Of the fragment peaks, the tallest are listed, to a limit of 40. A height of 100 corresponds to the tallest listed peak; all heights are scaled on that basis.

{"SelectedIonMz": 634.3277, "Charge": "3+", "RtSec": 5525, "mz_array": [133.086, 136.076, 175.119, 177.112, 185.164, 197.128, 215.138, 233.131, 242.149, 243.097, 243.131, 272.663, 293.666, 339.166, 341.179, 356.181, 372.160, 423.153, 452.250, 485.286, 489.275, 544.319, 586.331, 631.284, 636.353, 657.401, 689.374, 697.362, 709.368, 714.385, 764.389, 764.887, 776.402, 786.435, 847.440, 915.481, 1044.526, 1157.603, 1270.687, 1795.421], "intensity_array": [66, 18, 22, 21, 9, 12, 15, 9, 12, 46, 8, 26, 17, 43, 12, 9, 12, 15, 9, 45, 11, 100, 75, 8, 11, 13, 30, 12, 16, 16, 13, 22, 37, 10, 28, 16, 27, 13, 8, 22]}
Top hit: [+42.0106]-AELQM[+15.9949]LLEEEIPSGKR
Match probability: 0.99
Modified residues: acetylation on the N-terminus and oxidation on M5
Calculated monoisotopic mass: 1899.9612 Da
Precursor mass error: +0.0 ppm
Matched intensity: 38%
Bond coverage: 11 of 15
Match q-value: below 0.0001
Taxon: Homo sapiens
Order taken from the database: A1-E2, P12-K15
Fragment matches: 544.32 (y5); 243.10 (b2); 1044.53 (y9); 272.66 (y5²⁺); 175.12 (y1); 764.89 (y13-NH3²⁺); 709.37 (y12²⁺); 915.48 (y8); 1157.60 (y10); 657.40 (y6); 764.39 (y13-H2O²⁺); 786.44 (y7); 356.18 (b3); 631.28 (b5); 1270.69 (y11)

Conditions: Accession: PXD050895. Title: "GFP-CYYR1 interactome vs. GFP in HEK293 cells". Derived from Homo sapiens. Recorded for this sample: strain: HEK293; material: cell lysate; extract: GFP-Trap affinity pull-down. The peptides result from digestion with trypsin. Note that the data were acquired on Q Exactive HF-X with HCD fragmentation.